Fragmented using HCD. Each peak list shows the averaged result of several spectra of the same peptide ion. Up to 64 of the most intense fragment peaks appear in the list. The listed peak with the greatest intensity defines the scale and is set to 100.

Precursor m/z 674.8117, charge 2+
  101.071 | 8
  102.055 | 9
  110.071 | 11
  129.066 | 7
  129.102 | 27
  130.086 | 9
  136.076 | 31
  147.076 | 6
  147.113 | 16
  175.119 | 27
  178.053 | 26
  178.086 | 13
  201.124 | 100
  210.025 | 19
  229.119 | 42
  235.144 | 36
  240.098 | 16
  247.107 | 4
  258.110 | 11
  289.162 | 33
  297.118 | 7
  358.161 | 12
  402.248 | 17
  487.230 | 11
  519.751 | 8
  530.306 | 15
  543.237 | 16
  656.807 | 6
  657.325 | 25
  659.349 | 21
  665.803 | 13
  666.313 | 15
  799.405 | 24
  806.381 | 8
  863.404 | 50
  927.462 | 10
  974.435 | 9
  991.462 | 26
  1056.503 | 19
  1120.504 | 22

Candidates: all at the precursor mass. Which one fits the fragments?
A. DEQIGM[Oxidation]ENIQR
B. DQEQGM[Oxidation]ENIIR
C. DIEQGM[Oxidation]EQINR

Pick C, DIEQGM[Oxidation]EQINR. Match counts for b and y ions: 6 for A, 1 for B and 12 for C.

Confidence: 99%
Labelled peaks:
101.071 → imm Q
102.055 → imm E
175.119 → y1
201.124 → a2
229.119 → b2
240.098 → int. EQ-H2O
258.110 → int. EQ
289.162 → y2
358.161 → b3
402.248 → y3
487.230 → y8-H2O++
530.306 → y4
543.237 → b5
659.349 → y5
665.803 → precursor-H2O++
666.313 → precursor-H2O++ iso1
799.405 → y7-CH4SO
806.381 → y6
863.404 → y7
927.462 → y8-CH4SO
974.435 → y8-NH3
991.462 → y8
1056.503 → y9-CH4SO
1120.504 → y9